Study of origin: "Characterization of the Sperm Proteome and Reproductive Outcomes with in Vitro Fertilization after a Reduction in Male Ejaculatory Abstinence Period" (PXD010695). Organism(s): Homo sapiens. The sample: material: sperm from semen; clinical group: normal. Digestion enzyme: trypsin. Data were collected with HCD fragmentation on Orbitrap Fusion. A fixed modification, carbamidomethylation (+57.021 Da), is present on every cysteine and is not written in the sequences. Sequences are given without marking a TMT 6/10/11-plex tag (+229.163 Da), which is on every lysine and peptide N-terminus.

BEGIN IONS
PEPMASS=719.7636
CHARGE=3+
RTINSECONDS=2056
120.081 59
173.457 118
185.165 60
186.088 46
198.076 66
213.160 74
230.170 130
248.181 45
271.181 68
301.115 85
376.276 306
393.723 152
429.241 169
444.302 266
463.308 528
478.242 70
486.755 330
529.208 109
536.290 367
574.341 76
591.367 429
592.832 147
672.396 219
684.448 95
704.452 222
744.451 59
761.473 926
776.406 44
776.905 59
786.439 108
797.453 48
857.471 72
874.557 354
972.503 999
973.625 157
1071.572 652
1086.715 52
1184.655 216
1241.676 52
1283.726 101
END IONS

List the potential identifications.
#1 ITPMNADVIVLGLQSK (prob. 99%)

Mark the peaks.
185.165  VI-CO internal
186.088  NA internal
213.160  VI internal
230.170  intact tag
301.115  NAD internal
376.276  y(1)
444.302  b(2)
463.308  y(2)
529.208  PMNAD internal
574.341  y(3)-NH3
591.367  y(3)
672.396  b(4)
704.452  y(4)
744.451  y(5)-NH3
761.473  y(5)
786.439  b(5)
857.471  b(6)
874.557  y(6)
972.503  b(7)
973.625  y(7)
1071.572  b(8)
1086.715  y(8)
1184.655  b(9)
1283.726  b(10)

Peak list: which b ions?
b2, b4, b5, b6, b7, b8, b9 and b10.